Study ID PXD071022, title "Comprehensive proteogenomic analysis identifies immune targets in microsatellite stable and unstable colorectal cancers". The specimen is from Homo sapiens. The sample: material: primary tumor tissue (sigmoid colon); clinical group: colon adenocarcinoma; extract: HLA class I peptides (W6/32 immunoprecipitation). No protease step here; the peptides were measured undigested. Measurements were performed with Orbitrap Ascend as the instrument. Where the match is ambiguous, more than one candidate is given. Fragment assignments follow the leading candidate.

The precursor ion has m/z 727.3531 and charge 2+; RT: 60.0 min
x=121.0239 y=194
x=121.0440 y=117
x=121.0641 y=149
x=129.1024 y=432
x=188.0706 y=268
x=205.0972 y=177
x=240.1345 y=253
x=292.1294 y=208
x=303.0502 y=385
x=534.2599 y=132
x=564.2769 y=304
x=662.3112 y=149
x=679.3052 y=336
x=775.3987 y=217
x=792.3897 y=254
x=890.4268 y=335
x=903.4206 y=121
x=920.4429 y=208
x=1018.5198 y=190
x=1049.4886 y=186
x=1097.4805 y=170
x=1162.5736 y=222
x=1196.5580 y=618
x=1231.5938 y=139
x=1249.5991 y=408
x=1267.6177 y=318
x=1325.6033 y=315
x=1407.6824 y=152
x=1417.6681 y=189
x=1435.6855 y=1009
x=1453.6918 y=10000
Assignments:
205.10 y1 +W
292.13 y2 +S
564.28 y5 +KSG
679.31 y6 +D
792.39 y7 +I
920.44 y8 +Q
1049.49 y9 +E
1196.56 y10 +F
1325.60 y11 +E
534.26 b4
662.31 b5 +Q
775.40 b6 +I
890.43 b7 +D
1018.52 b8 +K
1162.57 b10 +SG
1249.60 b11 +S
903.42 y8-NH3
240.13 b2-H2O
1231.59 b11-H2O
1453.69 prec
Candidate: KEFEQIDKSGSW
Certainty: very strong
PTMs: none
Formula: C65H96N16O22
Calculated monoisotopic mass: 1452.6885 Da
Precursor error: +2.2 ppm
Share of listed intensity explained: 81%
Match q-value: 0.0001
Stretches of unproven order: S9-G10